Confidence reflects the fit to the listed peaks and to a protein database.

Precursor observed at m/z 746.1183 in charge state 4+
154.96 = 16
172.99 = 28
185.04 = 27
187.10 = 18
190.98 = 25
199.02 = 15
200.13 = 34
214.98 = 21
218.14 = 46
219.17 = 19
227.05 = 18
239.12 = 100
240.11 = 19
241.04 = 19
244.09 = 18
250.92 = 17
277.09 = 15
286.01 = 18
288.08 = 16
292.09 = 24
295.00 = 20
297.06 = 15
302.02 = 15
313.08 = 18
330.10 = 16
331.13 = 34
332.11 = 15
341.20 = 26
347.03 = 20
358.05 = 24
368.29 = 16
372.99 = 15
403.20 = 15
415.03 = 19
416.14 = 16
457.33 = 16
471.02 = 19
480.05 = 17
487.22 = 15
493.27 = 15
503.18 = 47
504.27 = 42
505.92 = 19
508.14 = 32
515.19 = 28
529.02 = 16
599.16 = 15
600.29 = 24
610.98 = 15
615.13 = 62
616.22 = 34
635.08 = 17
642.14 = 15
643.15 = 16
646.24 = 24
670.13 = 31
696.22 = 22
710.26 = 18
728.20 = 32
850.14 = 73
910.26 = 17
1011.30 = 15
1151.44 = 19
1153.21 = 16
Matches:
  DCQYTALLEDKILAEDEDGNEITALAK - strong, 90%
PTMs: none; Formula: C127H205N31O49S; Calculated mass: 2980.4223 Da; Error: +7.3 ppm; Backbone bonds with an ion: 4 of 26; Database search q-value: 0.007; Protein match: Putative major head protein (ORF122, F1D1E5); Position in protein: 131-157; Measured neutral mass: 2980.444 Da; Residues the ladder does not order: D1-Q3, Y4-I22, T23-A24, A26-K27
Fragment annotation: 190.98 -> a2; 200.13 -> y2-H2O; 218.14 -> y2; 313.08 -> y3-H2O; 331.13 -> y3; 347.03 -> b3; 503.18 -> y5

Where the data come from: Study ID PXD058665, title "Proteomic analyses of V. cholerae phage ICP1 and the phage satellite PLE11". The study's record names Vibrio cholerae O1 biovar El Tor str. N16961 and Vibrio phage ICP1_2006_E. Recorded for this sample: strain: ICP1_2006_Dha_E deltaCRISPR deltacas2-3; material: purified ICP1 virions; genotype: PLE-negative host; treatment: infection with ICP1_2006_Dha_E deltaCRISPR deltacas2-3 at MOI 2.5. The digest was prepared with trypsin. The mass spectrometer used was Orbitrap Fusion Lumos, with HCD as the fragmentation method. Fragment m/z values are accurate only to about 0.5.